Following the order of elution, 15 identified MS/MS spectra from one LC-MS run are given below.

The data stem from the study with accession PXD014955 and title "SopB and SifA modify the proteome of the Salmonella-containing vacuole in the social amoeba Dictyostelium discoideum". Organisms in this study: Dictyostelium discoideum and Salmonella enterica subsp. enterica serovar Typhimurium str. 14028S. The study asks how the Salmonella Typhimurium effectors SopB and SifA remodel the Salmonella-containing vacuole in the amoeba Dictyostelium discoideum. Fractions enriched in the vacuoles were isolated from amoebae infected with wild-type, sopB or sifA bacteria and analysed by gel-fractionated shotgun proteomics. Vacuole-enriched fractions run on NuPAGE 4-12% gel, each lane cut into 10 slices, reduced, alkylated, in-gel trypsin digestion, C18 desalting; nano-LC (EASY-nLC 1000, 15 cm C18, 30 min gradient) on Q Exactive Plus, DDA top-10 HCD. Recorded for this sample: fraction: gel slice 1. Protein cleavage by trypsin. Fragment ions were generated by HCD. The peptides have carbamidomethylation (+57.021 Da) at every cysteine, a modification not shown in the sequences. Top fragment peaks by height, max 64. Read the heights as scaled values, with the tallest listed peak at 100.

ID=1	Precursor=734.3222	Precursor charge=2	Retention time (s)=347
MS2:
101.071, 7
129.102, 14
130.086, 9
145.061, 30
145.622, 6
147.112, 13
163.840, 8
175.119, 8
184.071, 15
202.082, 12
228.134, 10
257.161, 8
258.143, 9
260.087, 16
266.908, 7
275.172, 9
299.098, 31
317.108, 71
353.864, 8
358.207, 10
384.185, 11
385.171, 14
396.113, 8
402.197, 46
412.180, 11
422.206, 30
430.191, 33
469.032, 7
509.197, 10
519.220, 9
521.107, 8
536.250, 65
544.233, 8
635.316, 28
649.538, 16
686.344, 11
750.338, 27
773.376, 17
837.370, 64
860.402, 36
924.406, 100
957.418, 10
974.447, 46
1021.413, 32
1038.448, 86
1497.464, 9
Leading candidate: GSGDLNSSDVNM(ox)QK - very high, 99%
Chemical formula: C56H94N18O26S | Calculated monoisotopic mass: 1466.6307 Da | Intensity explained: 84% | Precursor neutral mass: 1466.630 Da
Assigned peaks: immonium Q (101.071), y1-18 (129.102), y1-17 (130.086), b2 (145.061), y1 (147.112), b3-18 (184.071), b3 (202.082), internal LN (228.134), y2-18 (257.161), y2-17 (258.143), internal SGD (260.087), y2 (275.172), b4-18 (299.098), b4 (317.108), y3-64 (358.207), a5 (402.197), b5-18 (412.180), y3 (422.206), b5 (430.191), y4-17 (519.220), y4 (536.250), b6 (544.233), y5 (635.316), y6-64 (686.344), y6 (750.338), y7-64 (773.376), y7 (837.370), y8 (924.406), y9-64 (974.447), y9-17 (1021.413), y9 (1038.448)

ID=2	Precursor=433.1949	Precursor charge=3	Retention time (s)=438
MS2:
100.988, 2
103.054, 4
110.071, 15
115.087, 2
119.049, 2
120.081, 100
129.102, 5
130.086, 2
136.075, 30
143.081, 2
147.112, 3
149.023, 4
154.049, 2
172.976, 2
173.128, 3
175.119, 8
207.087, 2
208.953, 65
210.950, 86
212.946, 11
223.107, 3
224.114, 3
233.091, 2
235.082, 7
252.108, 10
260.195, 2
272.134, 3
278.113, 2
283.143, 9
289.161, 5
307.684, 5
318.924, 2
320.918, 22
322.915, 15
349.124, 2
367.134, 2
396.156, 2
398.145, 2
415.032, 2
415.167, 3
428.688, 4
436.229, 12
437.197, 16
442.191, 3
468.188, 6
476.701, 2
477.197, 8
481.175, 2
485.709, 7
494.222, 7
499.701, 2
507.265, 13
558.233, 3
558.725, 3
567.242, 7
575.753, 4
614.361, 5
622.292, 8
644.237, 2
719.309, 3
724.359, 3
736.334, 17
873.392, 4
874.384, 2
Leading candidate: FYNHNDAFNR - very high, 99%
Chemical formula: C58H76N18O17 | Calculated monoisotopic mass: 1296.5636 Da | Intensity explained: 49% | Precursor neutral mass: 1296.563 Da
Assigned peaks: immonium H (110.071), immonium F (120.081), immonium Y (136.075), y1 (175.119), internal NH-28 (224.114), internal NH (252.108), y2-17 (272.134), internal YN (278.113), a2 (283.143), y2 (289.161), internal HND (367.134), b6^2 (396.156), y7-17^2 (428.688), y3 (436.229), y7^2 (437.197), internal NHND (481.175), y8-17^2 (485.709), y8^2 (494.222), y4 (507.265), y9-17^2 (567.242), y9^2 (575.753), y5 (622.292), y6-17 (719.309), y6 (736.334), y7 (873.392)

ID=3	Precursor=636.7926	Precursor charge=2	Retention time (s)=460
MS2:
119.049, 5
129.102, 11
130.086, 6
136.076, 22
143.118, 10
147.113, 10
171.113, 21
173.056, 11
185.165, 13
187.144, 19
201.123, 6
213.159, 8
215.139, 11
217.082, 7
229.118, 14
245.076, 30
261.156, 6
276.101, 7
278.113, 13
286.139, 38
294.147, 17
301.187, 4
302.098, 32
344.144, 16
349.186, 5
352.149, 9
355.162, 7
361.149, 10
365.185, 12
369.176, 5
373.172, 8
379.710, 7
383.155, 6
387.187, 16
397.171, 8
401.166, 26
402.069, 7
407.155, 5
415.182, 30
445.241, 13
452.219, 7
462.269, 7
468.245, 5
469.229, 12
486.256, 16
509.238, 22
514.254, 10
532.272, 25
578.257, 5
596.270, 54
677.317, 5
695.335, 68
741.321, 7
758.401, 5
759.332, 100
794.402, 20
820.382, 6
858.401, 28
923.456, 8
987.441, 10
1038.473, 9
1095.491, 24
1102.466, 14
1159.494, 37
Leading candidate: IGDEVYSGSAM(ox)K - very high, 99%
Chemical formula: C53H85N13O21S | Calculated monoisotopic mass: 1271.5704 Da | Intensity explained: 81% | Precursor neutral mass: 1271.571 Da
Assigned peaks: y1-18 (129.102), y1-17 (130.086), immonium Y (136.076), a2 (143.118), y1 (147.113), b2 (171.113), internal GD (173.056), internal EV-28 (201.123), internal DE-28 (217.082), internal EV (229.118), internal DE (245.076), b3 (286.139), y2 (294.147), y3-64 (301.187), internal GDE (302.098), internal DEV (344.144), y3 (365.185), a4 (387.187), b4-18 (397.171), internal GDEV (401.166), b4 (415.182), y5-64 (445.241), y4 (452.219), a5 (486.256), y5 (509.238), b5 (514.254), y6-64 (532.272), y6-18 (578.257), y6 (596.270), b6 (677.317), y7-64 (695.335), y7-18 (741.321), y7 (759.332), y8-64 (794.402), y8 (858.401), y9 (987.441), y10-64 (1038.473), y11-64 (1095.491), y10 (1102.466), y11 (1159.494)

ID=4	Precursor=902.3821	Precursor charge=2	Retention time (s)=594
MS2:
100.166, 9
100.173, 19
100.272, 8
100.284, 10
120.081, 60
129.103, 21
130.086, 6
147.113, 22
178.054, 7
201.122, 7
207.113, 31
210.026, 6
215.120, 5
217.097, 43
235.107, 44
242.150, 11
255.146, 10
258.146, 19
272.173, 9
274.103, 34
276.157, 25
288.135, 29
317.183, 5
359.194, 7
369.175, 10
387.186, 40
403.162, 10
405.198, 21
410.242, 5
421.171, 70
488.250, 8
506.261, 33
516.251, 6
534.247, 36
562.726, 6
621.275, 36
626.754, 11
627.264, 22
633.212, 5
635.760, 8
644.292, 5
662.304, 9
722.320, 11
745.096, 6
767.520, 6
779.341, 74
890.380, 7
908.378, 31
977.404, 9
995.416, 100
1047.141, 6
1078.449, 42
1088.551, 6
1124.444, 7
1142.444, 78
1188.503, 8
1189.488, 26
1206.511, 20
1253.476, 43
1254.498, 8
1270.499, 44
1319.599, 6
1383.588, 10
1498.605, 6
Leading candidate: FSADLQM(ox)SEGTSEEEK - very high, 99%
Chemical formula: C73H114N18O33S | Calculated monoisotopic mass: 1802.7516 Da | Intensity explained: 84% | Precursor neutral mass: 1802.750 Da
Assigned peaks: immonium F (120.081), y1-18 (129.103), y1-17 (130.086), y1 (147.113), a2 (207.113), b2-18 (217.097), b2 (235.107), internal LQ (242.150), y2-18 (258.146), internal SAD (274.103), y2 (276.157), b3-18 (288.135), y3-18 (387.186), b4-18 (403.162), y3 (405.198), b4 (421.171), a5 (506.261), b5-18 (516.251), b5 (534.247), y10-18^2 (562.726), y5 (621.275), y11-18^2 (626.754), y11^2 (635.760), b6-18 (644.292), b6 (662.304), y6 (722.320), y7 (779.341), y8-18 (890.380), y8 (908.378), y9-18 (977.404), y9 (995.416), y10-64 (1078.449), y10-18 (1124.444), y10 (1142.444), y11-64 (1206.511), b12-17 (1253.476), y11 (1270.499), y12-64 (1319.599), y12 (1383.588), y13 (1498.605)

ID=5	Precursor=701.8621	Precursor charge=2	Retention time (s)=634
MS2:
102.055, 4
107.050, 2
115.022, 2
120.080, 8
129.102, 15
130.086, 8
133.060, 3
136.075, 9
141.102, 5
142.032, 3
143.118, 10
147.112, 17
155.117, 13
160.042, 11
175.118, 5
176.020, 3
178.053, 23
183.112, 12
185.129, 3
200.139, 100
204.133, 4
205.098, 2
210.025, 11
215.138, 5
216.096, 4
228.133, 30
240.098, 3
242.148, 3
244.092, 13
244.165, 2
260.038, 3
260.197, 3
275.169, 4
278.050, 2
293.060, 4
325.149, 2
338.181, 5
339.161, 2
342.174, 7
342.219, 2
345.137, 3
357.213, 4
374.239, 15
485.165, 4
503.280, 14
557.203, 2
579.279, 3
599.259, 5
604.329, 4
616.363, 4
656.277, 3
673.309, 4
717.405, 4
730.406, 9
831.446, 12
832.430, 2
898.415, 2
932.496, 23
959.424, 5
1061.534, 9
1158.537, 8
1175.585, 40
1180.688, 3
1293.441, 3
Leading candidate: NINETTNIENIK - very high, 99%
Chemical formula: C58H99N17O23 | Calculated monoisotopic mass: 1401.7100 Da | Intensity explained: 64% | Precursor neutral mass: 1401.710 Da
Assigned peaks: immonium E (102.055), y1-18 (129.102), y1-17 (130.086), y1 (147.112), a2 (200.139), internal TN (216.096), b2 (228.133), internal NE (244.092), y2 (260.197), b3-17 (325.149), b3 (342.174), internal NET (345.137), y3-17 (357.213), y3 (374.239), y4 (503.280), y10-18^2 (579.279), y5 (616.363), b6-17 (656.277), b6 (673.309), y6 (730.406), y7 (831.446), y8 (932.496), y9 (1061.534), y10-17 (1158.537), y10 (1175.585)

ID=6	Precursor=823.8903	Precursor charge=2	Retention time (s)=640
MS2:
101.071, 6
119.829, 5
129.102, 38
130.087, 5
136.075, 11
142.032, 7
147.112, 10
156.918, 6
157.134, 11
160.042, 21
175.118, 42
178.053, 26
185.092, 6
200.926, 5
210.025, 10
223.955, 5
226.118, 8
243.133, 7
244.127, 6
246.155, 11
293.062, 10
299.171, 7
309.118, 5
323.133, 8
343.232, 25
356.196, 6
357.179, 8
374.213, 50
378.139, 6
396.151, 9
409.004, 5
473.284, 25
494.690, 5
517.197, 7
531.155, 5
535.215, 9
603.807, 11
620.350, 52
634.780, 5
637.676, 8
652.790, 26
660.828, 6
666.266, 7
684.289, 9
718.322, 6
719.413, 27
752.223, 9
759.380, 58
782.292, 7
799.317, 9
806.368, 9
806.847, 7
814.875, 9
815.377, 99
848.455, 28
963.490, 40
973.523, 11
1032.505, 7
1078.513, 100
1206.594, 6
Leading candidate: (pyro)-QTNNKDDEVFVQAR - very high, 99%
Chemical formula: C69H107N21O26 | Calculated monoisotopic mass: 1645.7696 Da | Intensity explained: 62% | Precursor neutral mass: 1645.766 Da
Assigned peaks: immonium Q (101.071), y1 (175.118), a2 (185.092), internal KD (244.127), y2 (246.155), internal VQA (299.171), b3-18 (309.118), y3 (374.213), y4 (473.284), y10^2 (603.807), y5 (620.350), y11^2 (660.828), b6 (684.289), y6 (719.413), y13-18^2 (759.380), b7-17 (782.292), b7 (799.317), parent-18^2 (814.875), parent-17^2 (815.377), y7 (848.455), y8 (963.490), y9 (1078.513), y10 (1206.594)

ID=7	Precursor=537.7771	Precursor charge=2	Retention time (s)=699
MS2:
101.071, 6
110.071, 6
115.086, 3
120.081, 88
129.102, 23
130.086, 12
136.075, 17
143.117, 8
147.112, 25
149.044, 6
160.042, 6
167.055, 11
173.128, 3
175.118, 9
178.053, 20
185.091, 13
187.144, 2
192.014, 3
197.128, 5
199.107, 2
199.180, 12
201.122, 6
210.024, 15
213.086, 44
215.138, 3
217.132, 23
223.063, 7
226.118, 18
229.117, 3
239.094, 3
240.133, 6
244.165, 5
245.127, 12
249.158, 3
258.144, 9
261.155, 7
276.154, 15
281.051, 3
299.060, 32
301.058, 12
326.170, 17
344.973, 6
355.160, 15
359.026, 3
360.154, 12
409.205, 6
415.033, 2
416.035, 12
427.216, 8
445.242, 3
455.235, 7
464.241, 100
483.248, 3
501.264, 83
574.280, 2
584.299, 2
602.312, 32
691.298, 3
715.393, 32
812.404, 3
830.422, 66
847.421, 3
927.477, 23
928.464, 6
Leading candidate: FPDLTPQEK - very high, 99%
Chemical formula: C49H75N11O16 | Calculated monoisotopic mass: 1073.5393 Da | Intensity explained: 74% | Precursor neutral mass: 1073.540 Da
Assigned peaks: immonium Q (101.071), immonium F (120.081), y1-18 (129.102), y1-17 (130.086), y1 (147.112), internal PD-28 (185.091), internal LT-28 (187.144), internal LT-18 (197.128), internal TP (199.107), internal DL-28 (201.122), internal PD (213.086), internal LT (215.138), a2 (217.132), internal PQ (226.118), internal DL (229.117), b2 (245.127), y2-18 (258.144), y2 (276.154), internal PDL (326.170), internal PQE (355.160), b3 (360.154), internal PDLT (427.216), y8^2 (464.241), y4 (501.264), b5 (574.280), y5-18 (584.299), y5 (602.312), y6 (715.393), y7-18 (812.404), y7 (830.422), y8 (927.477)

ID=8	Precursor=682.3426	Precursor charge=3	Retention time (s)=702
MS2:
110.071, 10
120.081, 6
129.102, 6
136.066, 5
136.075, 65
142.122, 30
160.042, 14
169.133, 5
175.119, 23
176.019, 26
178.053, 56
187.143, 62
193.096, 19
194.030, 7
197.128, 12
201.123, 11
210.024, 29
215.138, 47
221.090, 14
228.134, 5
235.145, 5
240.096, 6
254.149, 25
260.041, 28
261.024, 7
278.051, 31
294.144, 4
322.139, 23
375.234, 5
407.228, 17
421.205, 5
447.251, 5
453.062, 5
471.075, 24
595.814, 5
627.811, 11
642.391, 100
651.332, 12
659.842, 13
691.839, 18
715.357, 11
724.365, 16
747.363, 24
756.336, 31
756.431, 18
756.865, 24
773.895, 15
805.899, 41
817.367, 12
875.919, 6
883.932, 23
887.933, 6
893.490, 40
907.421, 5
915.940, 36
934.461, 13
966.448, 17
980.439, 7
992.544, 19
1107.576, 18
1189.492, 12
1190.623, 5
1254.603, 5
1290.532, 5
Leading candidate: ITGYVEQM(ox)DVHNPGLTVR - very high, 99%
Chemical formula: C88H141N25O29S | Calculated monoisotopic mass: 2044.0048 Da | Intensity explained: 56% | Precursor neutral mass: 2044.006 Da
Assigned peaks: immonium H (110.071), immonium Y (136.075), y1 (175.119), a2 (187.143), internal GY-28 (193.096), b2-18 (197.128), internal TV (201.123), b2 (215.138), internal GY (221.090), b3-18 (254.149), internal TGY (322.139), y3 (375.234), internal TGYV (421.205), y8^2 (447.251), y11-64^2 (595.814), y11^2 (627.811), y6 (642.391), y12-64^2 (659.842), y12^2 (691.839), y13-18^2 (747.363), y7 (756.431), y14-64^2 (773.895), y14^2 (805.899), y8 (893.490), y16-17^2 (907.421), y16^2 (915.940), y10 (1107.576), y11-64 (1190.623), y11 (1254.603)

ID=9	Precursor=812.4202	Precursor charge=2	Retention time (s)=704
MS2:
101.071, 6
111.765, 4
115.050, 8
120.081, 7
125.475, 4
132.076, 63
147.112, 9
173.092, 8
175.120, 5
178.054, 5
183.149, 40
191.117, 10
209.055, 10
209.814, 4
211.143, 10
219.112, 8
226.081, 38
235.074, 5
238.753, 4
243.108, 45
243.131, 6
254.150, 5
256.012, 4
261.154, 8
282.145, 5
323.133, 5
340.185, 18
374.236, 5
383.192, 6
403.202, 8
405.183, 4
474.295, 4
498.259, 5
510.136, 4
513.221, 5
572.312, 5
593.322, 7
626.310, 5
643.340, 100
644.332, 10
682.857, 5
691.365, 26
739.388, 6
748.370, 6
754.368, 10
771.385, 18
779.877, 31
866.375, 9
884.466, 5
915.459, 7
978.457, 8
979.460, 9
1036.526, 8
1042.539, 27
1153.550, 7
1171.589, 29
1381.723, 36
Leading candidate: NQPIEGTIQPGDLNK - very high, 99%
Chemical formula: C69H114N20O25 | Calculated monoisotopic mass: 1622.8264 Da | Intensity explained: 60% | Precursor neutral mass: 1622.826 Da
Assigned peaks: immonium Q (101.071), y1 (147.112), internal PI-28 (183.149), internal PI (211.143), b2-17 (226.081), b2 (243.108), internal IE (243.131), y2 (261.154), b3-17 (323.133), internal PIE (340.185), y3 (374.236), internal PGDL (383.192), y6-17 (626.310), y6 (643.340), y13-17^2 (682.857), y13^2 (691.365), y7-17 (754.368), y7 (771.385), y8 (884.466), y10 (1042.539), y11 (1171.589), y13 (1381.723)

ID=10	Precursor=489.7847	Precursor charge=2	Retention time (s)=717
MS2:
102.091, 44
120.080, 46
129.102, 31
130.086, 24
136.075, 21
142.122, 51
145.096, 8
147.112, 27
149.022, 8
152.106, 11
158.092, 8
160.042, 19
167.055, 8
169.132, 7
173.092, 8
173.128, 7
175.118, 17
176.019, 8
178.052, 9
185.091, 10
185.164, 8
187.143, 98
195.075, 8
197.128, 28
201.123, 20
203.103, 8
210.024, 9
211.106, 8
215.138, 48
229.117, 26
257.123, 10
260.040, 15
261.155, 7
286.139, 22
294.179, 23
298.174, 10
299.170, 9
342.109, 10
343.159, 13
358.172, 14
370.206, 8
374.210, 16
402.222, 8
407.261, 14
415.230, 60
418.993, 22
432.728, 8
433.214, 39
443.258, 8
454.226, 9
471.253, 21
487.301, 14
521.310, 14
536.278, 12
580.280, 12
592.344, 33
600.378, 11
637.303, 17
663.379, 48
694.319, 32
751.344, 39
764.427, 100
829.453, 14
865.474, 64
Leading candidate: ITTAANLFK - very high, 99%
Chemical formula: C45H75N11O13 | Calculated monoisotopic mass: 977.5546 Da | Intensity explained: 50% | Precursor neutral mass: 977.555 Da
Assigned peaks: immonium F (120.080), y1-18 (129.102), y1-17 (130.086), internal TA-28 (145.096), y1 (147.112), internal TA (173.092), internal TT-18 (185.091), a2 (187.143), b2-18 (197.128), internal TT (203.103), b2 (215.138), internal AAN (257.123), y4^2 (261.155), y2 (294.179), b3-18 (298.174), internal ANL (299.170), internal TAAN (358.172), internal AANL (370.206), y3 (407.261), y4 (521.310), y5 (592.344), y6 (663.379), y7 (764.427), y8 (865.474)

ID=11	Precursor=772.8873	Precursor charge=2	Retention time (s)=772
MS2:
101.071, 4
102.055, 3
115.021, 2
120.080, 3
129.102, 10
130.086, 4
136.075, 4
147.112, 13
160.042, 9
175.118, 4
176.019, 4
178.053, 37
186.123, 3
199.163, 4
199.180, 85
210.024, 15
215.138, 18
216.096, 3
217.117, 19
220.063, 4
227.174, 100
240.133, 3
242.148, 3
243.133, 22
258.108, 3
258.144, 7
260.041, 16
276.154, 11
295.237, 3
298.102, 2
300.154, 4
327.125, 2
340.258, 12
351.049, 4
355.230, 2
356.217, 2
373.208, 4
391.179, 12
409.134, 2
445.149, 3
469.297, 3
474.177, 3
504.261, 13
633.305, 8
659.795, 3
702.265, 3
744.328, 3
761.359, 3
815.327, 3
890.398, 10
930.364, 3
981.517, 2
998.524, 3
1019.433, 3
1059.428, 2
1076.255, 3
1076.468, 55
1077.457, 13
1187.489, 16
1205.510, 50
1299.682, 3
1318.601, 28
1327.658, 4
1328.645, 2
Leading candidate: ILIEGEEQELDEK - very high, 99%
Chemical formula: C66H109N15O27 | Calculated monoisotopic mass: 1543.7617 Da | Intensity explained: 72% | Precursor neutral mass: 1543.760 Da
Assigned peaks: immonium Q (101.071), immonium E (102.055), y1-18 (129.102), y1-17 (130.086), y1 (147.112), a2 (199.180), internal IE-28 (215.138), b2 (227.174), internal IE (243.133), internal EQ (258.108), y2-18 (258.144), y2 (276.154), internal IEG (300.154), b3 (340.258), internal LIE (356.217), y3 (391.179), b4 (469.297), y4 (504.261), y5 (633.305), y11^2 (659.795), y6-17 (744.328), y6 (761.359), y7 (890.398), y8 (1019.433), y9-17 (1059.428), y9 (1076.468), y10-18 (1187.489), y10 (1205.510), y11 (1318.601)

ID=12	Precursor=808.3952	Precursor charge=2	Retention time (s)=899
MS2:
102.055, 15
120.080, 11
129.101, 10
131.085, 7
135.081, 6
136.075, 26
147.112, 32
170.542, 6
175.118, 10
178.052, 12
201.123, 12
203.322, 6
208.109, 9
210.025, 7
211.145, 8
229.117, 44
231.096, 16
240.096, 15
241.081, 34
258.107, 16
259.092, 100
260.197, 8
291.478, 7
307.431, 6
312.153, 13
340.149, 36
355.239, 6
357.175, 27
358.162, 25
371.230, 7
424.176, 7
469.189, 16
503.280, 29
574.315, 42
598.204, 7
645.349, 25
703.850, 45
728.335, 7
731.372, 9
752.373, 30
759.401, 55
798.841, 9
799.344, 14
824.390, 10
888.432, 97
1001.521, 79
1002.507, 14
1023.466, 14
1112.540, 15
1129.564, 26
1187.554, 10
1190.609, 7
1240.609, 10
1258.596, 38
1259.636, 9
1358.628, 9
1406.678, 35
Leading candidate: EEVEQLENAANELK - very high, 99%
Chemical formula: C67H110N18O28 | Calculated monoisotopic mass: 1614.7737 Da | Intensity explained: 69% | Precursor neutral mass: 1614.776 Da
Assigned peaks: a1 (102.055), y1-18 (129.101), y1 (147.112), internal EV-28 (201.123), internal EV (229.117), a2 (231.096), internal EQ-18 (240.096), b2-18 (241.081), internal EQ (258.107), b2 (259.092), y2 (260.197), b3-18 (340.149), internal VEQ (357.175), b3 (358.162), y3-18 (371.230), b4-18 (469.189), y4 (503.280), y5 (574.315), y6 (645.349), b6 (728.335), y7 (759.401), y8 (888.432), y9 (1001.521), y10-17 (1112.540), y10 (1129.564), y11-18 (1240.609), y11 (1258.596)

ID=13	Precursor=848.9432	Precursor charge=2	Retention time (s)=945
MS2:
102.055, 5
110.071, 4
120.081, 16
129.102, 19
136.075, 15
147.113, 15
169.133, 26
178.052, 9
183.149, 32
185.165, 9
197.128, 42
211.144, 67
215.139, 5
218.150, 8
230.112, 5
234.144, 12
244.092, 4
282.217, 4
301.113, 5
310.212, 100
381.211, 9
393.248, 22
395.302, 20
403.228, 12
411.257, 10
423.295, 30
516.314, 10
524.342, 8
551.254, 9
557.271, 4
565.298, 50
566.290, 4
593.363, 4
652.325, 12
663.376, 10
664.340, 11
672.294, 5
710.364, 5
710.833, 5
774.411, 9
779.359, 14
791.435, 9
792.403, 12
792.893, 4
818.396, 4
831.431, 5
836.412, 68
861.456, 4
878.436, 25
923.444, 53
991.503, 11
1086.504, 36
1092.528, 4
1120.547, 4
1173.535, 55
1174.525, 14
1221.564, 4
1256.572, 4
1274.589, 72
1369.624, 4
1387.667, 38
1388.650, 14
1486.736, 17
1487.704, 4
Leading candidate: LPVLTSYSPSSPSFSK - very high, 99%
Chemical formula: C78H121N17O25 | Calculated monoisotopic mass: 1695.8720 Da | Intensity explained: 76% | Precursor neutral mass: 1695.872 Da
Assigned peaks: immonium F (120.081), y1-18 (129.102), immonium Y (136.075), y1 (147.113), internal PV-28 (169.133), a2 (183.149), internal PV (197.128), b2 (211.144), internal LT (215.139), y2 (234.144), a3 (282.217), b3 (310.212), y3 (381.211), a4 (395.302), internal PVLT (411.257), b4 (423.295), b5 (524.342), y5 (565.298), b6-18 (593.363), y6 (652.325), y15^2 (792.403), y8-18 (818.396), y8 (836.412), y9 (923.444), y10 (1086.504), y11 (1173.535), y12-18 (1256.572), y12 (1274.589), y13 (1387.667), y14 (1486.736)

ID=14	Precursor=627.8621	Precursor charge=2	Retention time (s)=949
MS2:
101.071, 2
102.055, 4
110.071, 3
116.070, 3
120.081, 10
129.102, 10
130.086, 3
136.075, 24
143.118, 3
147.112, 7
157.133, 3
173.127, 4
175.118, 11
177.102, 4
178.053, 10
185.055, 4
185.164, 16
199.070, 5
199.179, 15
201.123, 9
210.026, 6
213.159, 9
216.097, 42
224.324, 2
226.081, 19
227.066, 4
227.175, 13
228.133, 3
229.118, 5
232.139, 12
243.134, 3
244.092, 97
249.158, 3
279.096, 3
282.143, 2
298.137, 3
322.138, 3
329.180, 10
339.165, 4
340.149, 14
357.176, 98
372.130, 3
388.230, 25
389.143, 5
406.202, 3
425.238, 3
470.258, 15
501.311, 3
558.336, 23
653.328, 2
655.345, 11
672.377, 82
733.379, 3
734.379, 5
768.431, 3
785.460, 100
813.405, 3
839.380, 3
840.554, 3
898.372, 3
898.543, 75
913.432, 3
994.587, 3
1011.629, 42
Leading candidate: NELLINGLGVGR - very high, 99%
Chemical formula: C54H95N17O17 | Calculated monoisotopic mass: 1253.7092 Da | Intensity explained: 79% | Precursor neutral mass: 1253.710 Da
Assigned peaks: immonium E (102.055), y1 (175.118), internal LL-28 (199.179), a2 (216.097), b2-18 (226.081), b2-17 (227.066), internal LL (227.175), internal IN (228.133), y2 (232.139), internal EL (243.134), b2 (244.092), a3 (329.180), b3-18 (339.165), b3-17 (340.149), b3 (357.176), y4 (388.230), b4 (470.258), y5 (501.311), y6 (558.336), y7-17 (655.345), y7 (672.377), y8-17 (768.431), y8 (785.460), y9 (898.543), y10 (1011.629)

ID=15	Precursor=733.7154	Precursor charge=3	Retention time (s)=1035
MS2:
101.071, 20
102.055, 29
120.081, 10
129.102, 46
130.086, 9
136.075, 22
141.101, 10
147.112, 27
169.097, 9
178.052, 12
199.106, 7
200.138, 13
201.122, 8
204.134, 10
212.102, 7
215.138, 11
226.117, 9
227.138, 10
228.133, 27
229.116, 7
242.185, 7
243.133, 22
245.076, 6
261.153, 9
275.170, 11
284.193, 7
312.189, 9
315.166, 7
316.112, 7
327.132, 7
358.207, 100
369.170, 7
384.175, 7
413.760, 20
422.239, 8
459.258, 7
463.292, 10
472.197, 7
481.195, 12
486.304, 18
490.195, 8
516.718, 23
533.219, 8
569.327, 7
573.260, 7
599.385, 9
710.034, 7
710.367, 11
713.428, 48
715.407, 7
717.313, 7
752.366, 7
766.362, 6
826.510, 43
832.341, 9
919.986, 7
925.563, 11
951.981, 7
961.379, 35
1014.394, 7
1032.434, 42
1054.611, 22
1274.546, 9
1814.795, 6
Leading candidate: APQSM(ox)SVDEALEVLNLKPNK - very high, 98%
Chemical formula: C94H159N25O33S | Calculated monoisotopic mass: 2198.1253 Da | Intensity explained: 74% | Precursor neutral mass: 2198.124 Da
Assigned peaks: immonium Q (101.071), immonium E (102.055), y1-18 (129.102), y1-17 (130.086), a2 (141.101), y1 (147.112), b2 (169.097), internal LN-28 (200.138), internal EV-28 (201.122), internal PN (212.102), internal LE-28 (215.138), internal PQ (226.117), internal LN (228.133), internal EV (229.116), internal LK (242.185), internal LE (243.133), internal DE (245.076), y2 (261.153), internal DEA (316.112), y3 (358.207), y7^2 (413.760), y8^2 (463.292), y4 (486.304), y5 (599.385), y19^3 (710.034), y19^3 isotope (710.367), y6 (713.428), b7 (717.313), y7 (826.510), b8 (832.341), y17-64^2 (919.986), y8 (925.563), y17^2 (951.981), b9 (961.379), b10 (1032.434), y9 (1054.611), b12 (1274.546)